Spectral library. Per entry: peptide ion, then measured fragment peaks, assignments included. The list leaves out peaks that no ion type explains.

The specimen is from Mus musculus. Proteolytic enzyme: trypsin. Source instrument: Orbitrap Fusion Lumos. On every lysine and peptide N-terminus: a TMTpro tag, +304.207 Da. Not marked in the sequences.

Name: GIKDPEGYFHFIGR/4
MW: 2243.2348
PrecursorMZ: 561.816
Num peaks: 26
110.071 48 imm(H)
120.080 37 imm(F)
136.075 30 imm(Y)
175.119 14 y_1
199.107 6 internal-PE-CO
227.102 8 internal-PE
232.140 10 y_2
257.139 7 internal-FH-CO
284.124 8 internal-PEG
285.134 17 internal-FH
305.214 10 tag ion
345.225 24 y_3
362.236 13 b_1
492.293 65 y_4
548.336 7 internal-KD
629.352 76 y_5
776.419 30 y_6
907.622 14 b_3
939.482 6 y_7
996.505 31 y_8
1022.649 100 b_4
1125.546 10 y_9
1222.600 37 y_10
1248.745 19 b_6
1305.766 35 b_7
1615.898 15 b_9
Chance of being right: 99%

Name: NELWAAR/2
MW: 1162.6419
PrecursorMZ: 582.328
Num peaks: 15
112.087 8 imm(R-NH3)
158.092 19 y_1-NH3
175.119 100 y_1
229.130 15 y_2-NH3
246.156 12 y_2
300.168 11 y_3-NH3
305.215 31 tag ion
486.246 10 y_4-NH3
548.301 34 b_2
616.358 36 y_5
633.388 10 a_3
661.384 71 b_3
745.400 10 y_6
847.463 25 b_4
918.499 15 b_5
Chance of being right: 99%

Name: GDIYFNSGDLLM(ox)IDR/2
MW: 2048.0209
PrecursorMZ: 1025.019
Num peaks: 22
120.081 10 imm(F)
175.119 75 y_1
273.120 10 y_2-NH3
290.146 12 y_2
305.214 18 tag ion
362.236 18 b_1
477.264 100 b_2
486.264 10 y_4-CH4SO
590.348 43 b_3
712.436 90 y_6-CH4SO
753.411 53 b_4
776.434 18 y_6
884.480 9 y_8-CH4SO
900.478 24 b_5
971.514 14 y_9-CH4SO
1014.520 11 b_6
1085.561 21 y_10-CH4SO
1232.621 23 y_11-CH4SO
1273.604 45 b_9
1386.695 15 b_10
1395.692 31 y_12-CH4SO
1508.777 57 y_13-CH4SO
Chance of being right: 99%

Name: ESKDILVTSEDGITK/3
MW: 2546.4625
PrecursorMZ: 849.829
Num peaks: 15
185.165 46 internal-LV-CO
213.160 49 internal-LV
305.215 30 tag ion
434.258 19 b_1
451.321 75 y_1
552.369 62 y_2
722.475 76 y_4
837.502 42 y_5
1053.574 17 y_7
1068.620 100 b_4
1154.623 24 y_8
1181.705 57 b_5
1294.788 72 b_6
1393.855 35 b_7
1825.999 32 b_11
Chance of being right: 99%